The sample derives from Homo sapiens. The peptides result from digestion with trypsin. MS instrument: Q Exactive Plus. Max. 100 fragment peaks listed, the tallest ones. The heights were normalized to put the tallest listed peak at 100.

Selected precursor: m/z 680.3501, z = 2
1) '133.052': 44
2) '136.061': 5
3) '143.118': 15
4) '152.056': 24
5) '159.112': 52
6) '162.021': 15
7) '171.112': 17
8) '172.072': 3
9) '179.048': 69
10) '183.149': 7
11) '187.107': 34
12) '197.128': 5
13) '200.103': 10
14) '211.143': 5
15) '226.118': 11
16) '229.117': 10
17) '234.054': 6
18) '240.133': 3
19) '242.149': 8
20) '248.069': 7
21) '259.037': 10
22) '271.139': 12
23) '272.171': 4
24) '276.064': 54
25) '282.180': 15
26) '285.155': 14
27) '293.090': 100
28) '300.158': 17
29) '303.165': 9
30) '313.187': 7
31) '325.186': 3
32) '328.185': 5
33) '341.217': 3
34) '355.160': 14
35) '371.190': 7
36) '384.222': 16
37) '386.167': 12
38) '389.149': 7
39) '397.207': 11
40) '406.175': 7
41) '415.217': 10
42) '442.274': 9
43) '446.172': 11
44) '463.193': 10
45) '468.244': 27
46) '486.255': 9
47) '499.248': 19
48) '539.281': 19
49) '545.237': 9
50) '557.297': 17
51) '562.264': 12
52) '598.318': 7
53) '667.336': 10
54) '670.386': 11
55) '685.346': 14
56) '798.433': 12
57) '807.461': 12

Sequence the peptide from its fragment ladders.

The 2+ precursor at m/z 680.3501 corresponds to a neutral mass of 1358.686 Da.

y ions in order from the C-terminus, measured from water plus a proton (19.018):
y1 179.048: +160.030 = C(+57.02)
y2 293.090: +114.042 = N
y3 406.175: +113.085 = L/I
y4 463.193: +57.018 = G
y5 562.264: +99.071 = V
From the last y ion up to MH+: 797.43 = a gap of unknown composition

The b series goes from the N-terminus, and its starting value is a proton (1.007):
b2 187.107: +186.100 = a gap consistent with S + V
b4 415.217: +228.110 = a gap consistent with D + L/I, or E + V, or M + P
b5 486.255: +71.038 = A
b6 557.297: +71.042 = A
b7 685.346: +128.049 = Q
b8 798.433: +113.087 = L/I

What the steps support is (186.100 Da)(228.110 Da)AAQLVGLNC(cam); they leave the rest open. Read L as L or I.

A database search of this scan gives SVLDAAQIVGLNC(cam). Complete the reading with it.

- SV: calculated 186.100, observed 186.100
- LD: calculated 228.111, observed 228.110
Total: 1358.686 Da calculated, 1358.686 Da from the precursor.

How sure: 99%
Explained peaks: internal GL-CO 143.118, a2 159.112, internal GL 171.112, y1 179.048, b2 187.107, internal AQ 200.103, internal LD 229.117, internal QI 242.149, internal AAQ 271.139, y2-NH3 276.064, b3-H2O 282.180, internal GLN 285.155, y2 293.090, internal AQI 313.187, internal VLD 328.185, internal QIV 341.217, internal LDAA 371.190, internal AAQI 384.222, internal DAAQ 386.167, y3-NH3 389.149, b4-H2O 397.207, y3 406.175, b4 415.217, y4-NH3 446.172, y4 463.193, b5-H2O 468.244, b5 486.255, b6-H2O 539.281, y5-NH3 545.237, b6 557.297, y5 562.264, b7-H2O 667.336, b7 685.346, b8 798.433